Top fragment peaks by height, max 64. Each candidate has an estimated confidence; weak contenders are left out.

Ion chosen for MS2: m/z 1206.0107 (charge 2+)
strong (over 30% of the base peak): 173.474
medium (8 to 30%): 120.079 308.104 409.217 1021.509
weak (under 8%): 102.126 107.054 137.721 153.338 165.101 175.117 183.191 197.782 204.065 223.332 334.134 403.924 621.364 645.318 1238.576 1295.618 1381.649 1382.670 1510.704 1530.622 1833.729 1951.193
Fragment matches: 175.117 is y1 +R, 409.217 is y3 +FS, 621.364 is y5 +LV, 1381.649 is y13, 1510.704 is y14 +E, 308.104 is b2 +FC(cam), 120.079 is F immonium
Best hit: FC(cam)FEGMEESGSEGLDDLVFSR
Confidence: fairly confident
Calculated mass: 2410.0093 Da
Error: -1.0 ppm
Backbone bonds with an ion: 6 of 20
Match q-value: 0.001

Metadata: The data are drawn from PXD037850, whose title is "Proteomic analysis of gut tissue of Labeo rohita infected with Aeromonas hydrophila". This one is from Labeo rohita. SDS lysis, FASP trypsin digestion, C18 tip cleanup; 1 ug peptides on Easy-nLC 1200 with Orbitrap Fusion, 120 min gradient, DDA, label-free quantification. The sample: material: intestine tissue; treatment: vehicle (PBS injection); time: 48 hours post infection. The proteins underwent trypsin digestion. Instrument used: Orbitrap Fusion. Fragmentation used: HCD.